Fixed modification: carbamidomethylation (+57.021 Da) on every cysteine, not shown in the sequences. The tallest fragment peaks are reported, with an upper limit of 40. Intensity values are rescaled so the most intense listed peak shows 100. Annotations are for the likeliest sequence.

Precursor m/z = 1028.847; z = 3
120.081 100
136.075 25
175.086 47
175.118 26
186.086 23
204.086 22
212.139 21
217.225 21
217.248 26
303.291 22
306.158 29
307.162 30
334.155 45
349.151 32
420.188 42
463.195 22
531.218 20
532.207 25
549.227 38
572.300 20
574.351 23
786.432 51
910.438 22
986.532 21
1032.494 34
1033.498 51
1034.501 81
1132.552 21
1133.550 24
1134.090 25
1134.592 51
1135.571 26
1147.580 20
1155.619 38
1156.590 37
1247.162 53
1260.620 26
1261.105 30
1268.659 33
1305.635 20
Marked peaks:
* 574.351 = y5
* 786.432 = y7
* 986.532 = y9
* 1155.619 = y22 2+
* 1268.659 = y24 2+
* 349.151 = b3
* 420.188 = b4
* 549.227 = b5
* 531.218 = b5-H2O
* 532.207 = b5-NH3
* 910.438 = b18-NH3 2+
* 120.081 = F immonium
Proposed sequence: FSNAEPEPR[+0.9840]SLSLGGHVGFDSLPDQLVSK - 40%

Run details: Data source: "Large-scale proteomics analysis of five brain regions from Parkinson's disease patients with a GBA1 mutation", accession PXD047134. The sample derives from Homo sapiens. Sample details: material: brain tissue; clinical group: idiopathic Parkinson's disease. Digested with trypsin. The fragmentation method was HCD, and the measurements were made on Q Exactive HF.